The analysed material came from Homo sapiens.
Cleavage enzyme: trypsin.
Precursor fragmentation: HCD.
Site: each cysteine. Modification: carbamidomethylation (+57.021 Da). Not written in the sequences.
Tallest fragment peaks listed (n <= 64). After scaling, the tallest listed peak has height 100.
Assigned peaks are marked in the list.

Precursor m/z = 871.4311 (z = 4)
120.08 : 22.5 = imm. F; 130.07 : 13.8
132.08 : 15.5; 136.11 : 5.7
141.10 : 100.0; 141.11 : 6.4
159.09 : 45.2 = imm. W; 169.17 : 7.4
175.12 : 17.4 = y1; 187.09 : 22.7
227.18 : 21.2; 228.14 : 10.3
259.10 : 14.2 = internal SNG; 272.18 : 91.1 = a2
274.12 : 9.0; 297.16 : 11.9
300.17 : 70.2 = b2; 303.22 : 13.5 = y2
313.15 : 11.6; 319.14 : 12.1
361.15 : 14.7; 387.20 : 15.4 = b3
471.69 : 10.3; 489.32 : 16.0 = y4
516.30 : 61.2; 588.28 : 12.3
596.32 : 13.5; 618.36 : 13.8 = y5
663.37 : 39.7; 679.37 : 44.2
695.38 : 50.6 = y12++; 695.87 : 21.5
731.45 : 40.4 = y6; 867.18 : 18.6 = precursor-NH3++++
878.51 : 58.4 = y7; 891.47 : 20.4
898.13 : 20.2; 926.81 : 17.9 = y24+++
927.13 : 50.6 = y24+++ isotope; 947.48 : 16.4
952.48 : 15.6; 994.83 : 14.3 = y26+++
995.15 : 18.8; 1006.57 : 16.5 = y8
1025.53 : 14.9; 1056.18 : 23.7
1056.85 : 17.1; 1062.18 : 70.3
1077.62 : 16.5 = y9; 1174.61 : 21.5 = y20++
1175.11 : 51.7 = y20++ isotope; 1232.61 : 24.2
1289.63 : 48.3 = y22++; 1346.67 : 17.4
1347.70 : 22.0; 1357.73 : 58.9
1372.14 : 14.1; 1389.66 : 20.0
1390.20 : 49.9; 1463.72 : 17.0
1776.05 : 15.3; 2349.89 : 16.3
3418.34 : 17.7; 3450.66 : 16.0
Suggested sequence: LWSNGFSLDDGELRPYNEPTNAQFLESVKR, 99%
Modified residues: none | Calculated monoisotopic mass: 3481.6902 Da | Matched intensity: 43% | Protein match: UBX domain-containing protein 2B (UBXN2B, Q14CS0) | Residues whose order the peaks leave open: L1-W2, G5-F6, S7-L8, G11-E18, P19-N21, S27-V28